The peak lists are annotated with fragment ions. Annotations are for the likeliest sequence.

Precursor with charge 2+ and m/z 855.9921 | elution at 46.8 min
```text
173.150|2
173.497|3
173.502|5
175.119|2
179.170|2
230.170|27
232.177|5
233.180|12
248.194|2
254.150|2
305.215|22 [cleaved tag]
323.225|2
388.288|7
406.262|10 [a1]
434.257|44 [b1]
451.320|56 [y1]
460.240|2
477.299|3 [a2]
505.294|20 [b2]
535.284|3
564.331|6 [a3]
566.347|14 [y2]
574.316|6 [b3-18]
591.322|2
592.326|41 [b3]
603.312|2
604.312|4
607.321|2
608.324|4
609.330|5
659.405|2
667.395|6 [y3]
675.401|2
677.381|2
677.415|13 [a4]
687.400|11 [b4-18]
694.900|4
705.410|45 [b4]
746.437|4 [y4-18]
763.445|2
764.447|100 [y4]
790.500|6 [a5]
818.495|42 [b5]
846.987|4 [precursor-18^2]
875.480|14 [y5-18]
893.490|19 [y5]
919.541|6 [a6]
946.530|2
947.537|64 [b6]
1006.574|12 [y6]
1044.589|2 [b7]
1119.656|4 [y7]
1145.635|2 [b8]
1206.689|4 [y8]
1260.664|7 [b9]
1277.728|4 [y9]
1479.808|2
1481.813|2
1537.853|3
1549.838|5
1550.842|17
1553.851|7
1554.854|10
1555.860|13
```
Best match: [+304.2071]-EASLLEPTDK[+304.2071]
Probability: 99%
Could also be: none
Modifications: a TMTpro tag on the N-terminus and a TMTpro tag on K10 | Calculated mass: 1709.9697 Da | Precursor mass error: -0.0 ppm | Explained intensity: 78% | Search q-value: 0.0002 | Neutral mass: 1709.970 Da

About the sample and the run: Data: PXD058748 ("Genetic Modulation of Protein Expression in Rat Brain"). The material is from Rattus norvegicus. Sample conditions: material: whole brain. enzyme=trypsin. Data were collected with HCD fragmentation on Orbitrap Fusion.